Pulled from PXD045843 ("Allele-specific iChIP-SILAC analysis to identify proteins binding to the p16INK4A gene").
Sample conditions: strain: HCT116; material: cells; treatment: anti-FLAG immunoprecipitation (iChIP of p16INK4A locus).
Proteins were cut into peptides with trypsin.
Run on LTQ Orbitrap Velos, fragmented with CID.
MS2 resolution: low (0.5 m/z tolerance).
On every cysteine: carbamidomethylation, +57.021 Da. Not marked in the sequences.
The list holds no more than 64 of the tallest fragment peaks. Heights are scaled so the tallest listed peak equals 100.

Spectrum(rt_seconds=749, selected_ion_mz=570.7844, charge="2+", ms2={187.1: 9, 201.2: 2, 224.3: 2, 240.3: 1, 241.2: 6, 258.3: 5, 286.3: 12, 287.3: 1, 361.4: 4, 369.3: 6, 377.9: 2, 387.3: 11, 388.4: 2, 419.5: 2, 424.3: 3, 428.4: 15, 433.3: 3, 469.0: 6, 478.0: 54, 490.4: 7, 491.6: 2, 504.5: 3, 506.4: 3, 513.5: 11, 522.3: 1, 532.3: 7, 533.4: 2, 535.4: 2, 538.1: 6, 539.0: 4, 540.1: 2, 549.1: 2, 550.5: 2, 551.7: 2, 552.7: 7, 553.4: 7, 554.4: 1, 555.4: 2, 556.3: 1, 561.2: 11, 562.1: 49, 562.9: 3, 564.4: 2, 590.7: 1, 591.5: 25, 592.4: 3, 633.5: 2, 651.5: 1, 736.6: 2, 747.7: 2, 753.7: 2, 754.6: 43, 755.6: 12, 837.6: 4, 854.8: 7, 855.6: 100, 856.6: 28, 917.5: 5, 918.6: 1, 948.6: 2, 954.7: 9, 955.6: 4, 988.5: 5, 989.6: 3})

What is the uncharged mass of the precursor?
Take the m/z, subtract 1.00728, multiply what remains by 2, and you get 1139.554 Da.

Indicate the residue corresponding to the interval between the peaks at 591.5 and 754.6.
A gap of 163.1 fits tyrosine (Y), residue mass 163.1.

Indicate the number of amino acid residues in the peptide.
Peptide length = 10 residues.

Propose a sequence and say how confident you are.
DAVTYTEHAK[+6.0201] - very strong, 99%

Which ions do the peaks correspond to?
187.1: b2; 224.3: y2; 258.3: a3; 286.3: b3; 361.4: y3; 369.3: b4-H2O; 387.3: b4; 388.4: b4 13C; 428.4: y7 2+; 478.0: y8 2+; 490.4: y4; 491.6: y4 13C; 513.5: y9 2+; 550.5: b5; 562.1: parent-H2O 2+; 591.5: y5; 592.4: y5 13C; 651.5: b6; 754.6: y6; 755.6: y6 13C; 837.6: y7-H2O; 855.6: y7; 856.6: y7 13C; 917.5: b8; 918.6: b8 13C; 954.7: y8; 955.6: y8 13C; 988.5: b9; 989.6: b9 13C

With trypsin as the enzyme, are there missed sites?
There are none.